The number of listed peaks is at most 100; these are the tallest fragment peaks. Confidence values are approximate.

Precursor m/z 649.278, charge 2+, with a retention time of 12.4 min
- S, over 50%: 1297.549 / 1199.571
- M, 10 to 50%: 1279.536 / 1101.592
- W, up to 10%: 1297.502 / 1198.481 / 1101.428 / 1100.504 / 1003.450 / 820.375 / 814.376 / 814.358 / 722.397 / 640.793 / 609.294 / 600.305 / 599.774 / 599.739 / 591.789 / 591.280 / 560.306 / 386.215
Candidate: VPGGS(+79.97)PRT(+79.97)PNR
Certainty: fairly confident
Alternative assignments: -
PTMs: phosphorylation on S5 and phosphorylation on T8 | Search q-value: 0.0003 | Organism: Homo sapiens | Precursor neutral mass: 1296.541 Da | Stretches of unproven order: G3-S5, P6-T8, P9-R11
Peak annotations: 386.215 y3, 599.739 y10^2, 722.397 y6-H3PO4, 814.358 b8-H3PO4, 820.375 y6, 1003.450 y9-H3PO4, 1100.504 y10-H3PO4, 1101.428 y9, 1198.481 y10, 1297.549 p

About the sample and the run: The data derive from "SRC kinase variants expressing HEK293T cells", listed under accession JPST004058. Source species: Homo sapiens. The sample: strain: HEK293T; material: cell lysate; extract: TiO2 phosphopeptide enrichment. The sample was digested using trypsin.